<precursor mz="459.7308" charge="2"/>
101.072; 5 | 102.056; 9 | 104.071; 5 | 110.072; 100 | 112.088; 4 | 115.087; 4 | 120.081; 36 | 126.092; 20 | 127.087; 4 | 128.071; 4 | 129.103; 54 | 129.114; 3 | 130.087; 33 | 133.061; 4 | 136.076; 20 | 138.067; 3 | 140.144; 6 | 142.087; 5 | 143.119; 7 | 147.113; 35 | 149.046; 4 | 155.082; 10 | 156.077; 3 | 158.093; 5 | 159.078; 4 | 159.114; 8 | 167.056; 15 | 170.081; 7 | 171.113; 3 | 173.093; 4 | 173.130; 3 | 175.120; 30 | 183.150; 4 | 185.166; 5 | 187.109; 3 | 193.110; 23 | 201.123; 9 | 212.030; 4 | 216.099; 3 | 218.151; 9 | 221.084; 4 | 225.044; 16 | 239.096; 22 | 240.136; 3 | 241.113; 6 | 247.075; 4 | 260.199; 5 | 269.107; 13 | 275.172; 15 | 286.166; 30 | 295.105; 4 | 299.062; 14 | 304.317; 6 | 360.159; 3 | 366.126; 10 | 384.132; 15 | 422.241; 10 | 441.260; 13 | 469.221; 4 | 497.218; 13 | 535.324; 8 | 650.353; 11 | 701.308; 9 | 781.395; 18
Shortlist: {"HMDIFGAK": "99%"}
Modified residues: none | Chemical formula: C41H63N11O11S | Calculated monoisotopic mass: 917.4429 Da | Explained intensity: 54% | Source protein: Adenylosuccinate synthetase, chloroplastic (PURA2, A0A8J8Y214) | Protein positions: 218-225 | Taxon: Zea mays | Neutral mass: 917.447 Da | Residues the ladder does not order: none
Annotation:
101.072; 5 "none" | 102.056; 9 "none" | 104.071; 5 "none" | 110.072; 100 "imm(H)" | 112.088; 4 "none" | 115.087; 4 "none" | 120.081; 36 "imm(F)" | 126.092; 20 "none" | 127.087; 4 "none" | 128.071; 4 "none" | 129.103; 54 "y1-H2O" | 129.114; 3 "none" | 130.087; 33 "y1-NH3" | 133.061; 4 "none" | 136.076; 20 "none" | 138.067; 3 "none" | 140.144; 6 "none" | 142.087; 5 "none" | 143.119; 7 "none" | 147.113; 35 "y1" | 149.046; 4 "none" | 155.082; 10 "none" | 156.077; 3 "none" | 158.093; 5 "none" | 159.078; 4 "none" | 159.114; 8 "none" | 167.056; 15 "none" | 170.081; 7 "none" | 171.113; 3 "none" | 173.093; 4 "none" | 173.130; 3 "none" | 175.120; 30 "none" | 183.150; 4 "none" | 185.166; 5 "none" | 187.109; 3 "none" | 193.110; 23 "none" | 201.123; 9 "y2-NH3" | 212.030; 4 "none" | 216.099; 3 "none" | 218.151; 9 "y2" | 221.084; 4 "none" | 225.044; 16 "none" | 239.096; 22 "none" | 240.136; 3 "none" | 241.113; 6 "a2" | 247.075; 4 "internal-MD" | 260.199; 5 "none" | 269.107; 13 "b2" | 275.172; 15 "y3" | 286.166; 30 "none" | 295.105; 4 "none" | 299.062; 14 "none" | 304.317; 6 "none" | 360.159; 3 "internal-MDI" | 366.126; 10 "b3-H2O" | 384.132; 15 "b3" | 422.241; 10 "y4" | 441.260; 13 "none" | 469.221; 4 "a4" | 497.218; 13 "b4" | 535.324; 8 "y5" | 650.353; 11 "y6" | 701.308; 9 "b6" | 781.395; 18 "y7"

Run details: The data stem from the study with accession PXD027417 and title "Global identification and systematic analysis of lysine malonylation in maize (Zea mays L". This sample is of Zea mays origin. Urea extraction of leaf protein, TCA precipitation, trypsin digestion, high-pH reversed-phase fractionation, anti-malonyllysine antibody enrichment; EASY-nLC 1000 nanoLC with Q Exactive Plus, data-dependent MS/MS. Recorded for this sample: strain: Qingnong-11; material: young leaves; time: four-leaf stage; setting: greenhouse, 25 °C; extract: anti-malonyllysine antibody enrichment of tryptic peptides. The digest was prepared with trypsin. Recorded with HCD fragmentation (instrument: Q Exactive Plus).